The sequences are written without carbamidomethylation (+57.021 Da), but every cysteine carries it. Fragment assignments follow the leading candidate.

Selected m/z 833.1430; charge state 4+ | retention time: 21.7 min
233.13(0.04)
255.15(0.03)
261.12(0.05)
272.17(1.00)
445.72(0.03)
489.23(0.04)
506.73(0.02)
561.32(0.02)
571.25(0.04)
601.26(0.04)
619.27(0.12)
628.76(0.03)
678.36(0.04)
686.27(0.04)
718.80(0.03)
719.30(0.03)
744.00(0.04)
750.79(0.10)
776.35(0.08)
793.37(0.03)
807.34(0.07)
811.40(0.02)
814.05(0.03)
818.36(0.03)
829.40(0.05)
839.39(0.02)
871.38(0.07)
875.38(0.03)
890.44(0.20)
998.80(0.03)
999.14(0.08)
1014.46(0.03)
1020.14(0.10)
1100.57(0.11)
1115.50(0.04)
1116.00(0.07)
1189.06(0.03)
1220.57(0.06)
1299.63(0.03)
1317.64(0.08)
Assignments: int PY-CO = 233.13, y2-NH3 = 255.15, int PY = 261.12, y2 = 272.17, y7^2 = 445.72, int PYVE = 489.23, b8^2 = 506.73, b9^2 = 571.25, int PDYKD = 619.27, b10^2 = 628.76, y5 = 678.36, b11^2 = 686.27, b5 = 719.30, b18^3 = 744.00, b12^2 = 750.79, b19^3 = 776.35, b13^2 = 807.34, b20^3 = 814.05, b6 = 818.36, b14^2 = 871.38, b7 = 875.38, y7 = 890.44, b25^3 = 1020.14, y9 = 1100.57, b18^2 = 1115.50, b18^2 13C = 1116.00, b20^2 = 1220.57
ID: DRWM(ox)NVGHEDDELKPYVEPLPDYKDPR (good, 95%)
Molecular formula: C147H217N39O48S
Theoretical neutral mass: 3328.5459 Da
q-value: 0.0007
Protein: Serine/threonine-protein kinase MARK2 (MARK2, Q7KZI7)
Residues: 301-327
Order taken from the database: D1-N5, P15-E18, P21-D22, Y23-D25, P26-R27

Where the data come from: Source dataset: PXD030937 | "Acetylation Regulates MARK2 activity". The sample comes from Homo sapiens. Conditions of this sample: strain: 293A; material: immunopurified MARK2 gel band from transfected cells; genotype: MARK2-K82R (kinase inactive) overexpression. The digest was prepared with trypsin. Acquisition: HCD on Q Exactive HF.